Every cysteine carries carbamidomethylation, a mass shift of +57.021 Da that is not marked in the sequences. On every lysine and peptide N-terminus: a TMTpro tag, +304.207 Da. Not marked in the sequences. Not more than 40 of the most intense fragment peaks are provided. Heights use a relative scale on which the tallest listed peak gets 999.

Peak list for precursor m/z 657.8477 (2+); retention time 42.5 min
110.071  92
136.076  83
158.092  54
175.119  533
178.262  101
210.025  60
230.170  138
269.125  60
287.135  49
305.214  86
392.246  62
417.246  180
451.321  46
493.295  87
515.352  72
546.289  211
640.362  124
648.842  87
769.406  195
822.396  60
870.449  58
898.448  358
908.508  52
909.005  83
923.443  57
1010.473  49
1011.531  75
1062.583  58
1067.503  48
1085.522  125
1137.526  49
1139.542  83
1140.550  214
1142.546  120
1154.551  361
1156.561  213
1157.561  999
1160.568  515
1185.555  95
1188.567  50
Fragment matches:
158.092  y1-NH3
175.119  y1
287.135  y2-NH3
305.214  intact tag
392.246  b1
417.246  y3
493.295  b2
546.289  y4
640.362  b3
648.842  precursor-H2O^2
769.406  b4
822.396  y6
870.449  a5
898.448  b5
923.443  y7
1011.531  b6
Peptide: STFEELER
Confidence: 99%
Elemental formula: C51[13C]7H92N12[15N]2O20
Cleavages seen: 7 of 7
Protein: Nexilin (Nexn, Q7TPW1)
Protein positions: 180-187
Taxon: Mus musculus

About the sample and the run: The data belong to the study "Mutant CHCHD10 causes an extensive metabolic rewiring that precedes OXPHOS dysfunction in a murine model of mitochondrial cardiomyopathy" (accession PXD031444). This one is from Mus musculus. Recorded for this sample: material: heart. Cleavage enzyme: trypsin. The spectra come from Orbitrap Fusion Lumos, and fragmentation was by HCD.